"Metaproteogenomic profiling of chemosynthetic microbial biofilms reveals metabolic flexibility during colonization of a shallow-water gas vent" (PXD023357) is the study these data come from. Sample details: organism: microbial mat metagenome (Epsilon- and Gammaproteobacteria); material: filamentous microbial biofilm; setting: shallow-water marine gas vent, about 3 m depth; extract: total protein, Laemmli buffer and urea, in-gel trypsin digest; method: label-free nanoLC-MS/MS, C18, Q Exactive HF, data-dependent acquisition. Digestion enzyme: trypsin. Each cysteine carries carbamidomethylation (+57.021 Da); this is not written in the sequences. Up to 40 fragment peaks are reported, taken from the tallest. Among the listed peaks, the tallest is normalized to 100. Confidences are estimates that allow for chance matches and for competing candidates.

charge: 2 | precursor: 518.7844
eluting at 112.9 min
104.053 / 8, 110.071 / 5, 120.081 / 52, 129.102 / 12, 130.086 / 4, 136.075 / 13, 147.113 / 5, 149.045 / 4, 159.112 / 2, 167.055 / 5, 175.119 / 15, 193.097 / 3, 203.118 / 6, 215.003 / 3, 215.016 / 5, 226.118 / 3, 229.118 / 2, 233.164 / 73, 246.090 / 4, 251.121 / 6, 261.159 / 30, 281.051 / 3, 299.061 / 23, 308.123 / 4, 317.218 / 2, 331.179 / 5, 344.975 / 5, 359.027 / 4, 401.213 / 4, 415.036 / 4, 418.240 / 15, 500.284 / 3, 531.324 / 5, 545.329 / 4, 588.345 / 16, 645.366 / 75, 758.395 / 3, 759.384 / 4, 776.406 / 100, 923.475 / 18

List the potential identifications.
1. LFMGGIGSVR - high

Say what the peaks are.
- 175.119: y1
- 418.240: y4
- 531.324: y5
- 588.345: y6
- 645.366: y7
- 776.406: y8
- 923.475: y9
- 261.159: b2
- 401.213: y4-NH3
- 758.395: y8-H2O
- 759.384: y8-NH3
- 233.164: a2
- 246.090: int. MGG
- 104.053: imm. M
- 120.081: imm. F